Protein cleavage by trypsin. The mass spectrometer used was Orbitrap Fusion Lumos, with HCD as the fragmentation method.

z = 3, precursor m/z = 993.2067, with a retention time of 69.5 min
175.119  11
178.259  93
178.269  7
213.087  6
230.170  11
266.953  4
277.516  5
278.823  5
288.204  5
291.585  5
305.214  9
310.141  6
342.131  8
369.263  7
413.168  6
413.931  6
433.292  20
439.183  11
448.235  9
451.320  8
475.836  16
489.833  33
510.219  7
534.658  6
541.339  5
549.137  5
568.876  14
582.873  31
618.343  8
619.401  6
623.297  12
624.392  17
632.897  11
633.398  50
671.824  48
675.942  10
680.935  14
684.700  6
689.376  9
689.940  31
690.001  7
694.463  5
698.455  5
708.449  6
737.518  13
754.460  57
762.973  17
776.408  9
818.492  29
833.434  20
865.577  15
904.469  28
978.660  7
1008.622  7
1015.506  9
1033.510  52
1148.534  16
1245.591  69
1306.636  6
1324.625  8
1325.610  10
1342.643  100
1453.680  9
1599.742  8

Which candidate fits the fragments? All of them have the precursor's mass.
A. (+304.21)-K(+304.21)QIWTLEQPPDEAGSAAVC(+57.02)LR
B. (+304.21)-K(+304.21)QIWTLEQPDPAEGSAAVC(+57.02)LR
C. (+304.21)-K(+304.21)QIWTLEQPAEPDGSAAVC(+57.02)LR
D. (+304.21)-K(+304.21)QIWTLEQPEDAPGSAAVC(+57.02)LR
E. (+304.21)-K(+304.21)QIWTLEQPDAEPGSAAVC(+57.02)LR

A. Ion matches (b and y): 26 for A, 24 for B, 23 for C, 23 for D and 23 for E.

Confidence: secure, 99%
Ions assigned:
1342.64 → y13
1245.59 → y12
754.46 → b7++
1033.51 → y10
633.40 → b5++
671.82 → y13++
489.83 → b3++
689.94 → b6++
582.87 → b4++
818.49 → b8++
904.47 → y9
433.29 → b2++
833.43 → y8
624.39 → b5-H2O++
1148.53 → y11
865.58 → b2
680.94 → b6-H2O++
737.52 → b1
623.30 → y12++
175.12 → y1
439.18 → int(PPDE)
1325.61 → y13-NH3
1453.68 → y14-NH3
776.41 → y7
448.24 → y3
305.21 → cleaved tag
689.38 → y6
1015.51 → y10-H2O
618.34 → y5
342.13 → int(PDE)
1599.74 → y15
1324.63 → y13-H2O
510.22 → int(PPDEA)
369.26 → b1++
978.66 → b3
213.09 → int(PD)
310.14 → int(PPD)
413.17 → int(PDEA)
288.20 → y2